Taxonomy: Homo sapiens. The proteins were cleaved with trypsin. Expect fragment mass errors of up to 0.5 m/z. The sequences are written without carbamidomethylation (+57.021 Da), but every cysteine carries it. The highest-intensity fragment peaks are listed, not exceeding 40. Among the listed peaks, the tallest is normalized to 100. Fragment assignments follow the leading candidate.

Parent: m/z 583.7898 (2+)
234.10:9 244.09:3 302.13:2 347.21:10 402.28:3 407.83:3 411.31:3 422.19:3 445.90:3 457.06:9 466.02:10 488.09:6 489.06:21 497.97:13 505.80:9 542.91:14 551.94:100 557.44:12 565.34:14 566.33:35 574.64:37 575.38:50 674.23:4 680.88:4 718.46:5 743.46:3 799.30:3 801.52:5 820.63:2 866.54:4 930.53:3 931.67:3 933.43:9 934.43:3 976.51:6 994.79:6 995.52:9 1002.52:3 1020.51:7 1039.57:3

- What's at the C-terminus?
  That is lysine (K).

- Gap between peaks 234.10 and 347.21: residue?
  Peak-to-peak difference 113.11; matches leucine or isoleucine (L/I), residue mass 113.08.

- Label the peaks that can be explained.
  234.10: y2+ +SK, 347.21: y3+ +L, 718.46: y6+ +NEK, 497.97: y8++ +EM[Oxidation], 302.13: b3+ +TAE, 933.43: b8+, 1020.51: b9+ +S, 976.51: y8-H2O+, 674.23: b6-H2O+, 1002.52: b9-H2O+, 574.64: parent-H2O++, 934.43: b8+ isotope

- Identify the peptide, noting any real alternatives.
  TAEM[Oxidation]NEKLSK (prob. 99%)

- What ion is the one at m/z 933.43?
  m/z 933.43 represents b8+, namely the first 8 residues (TAEMNEKL), charge 1+.

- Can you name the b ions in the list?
  b3, b8 and b9.

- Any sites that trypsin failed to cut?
  1, C-terminal to K7.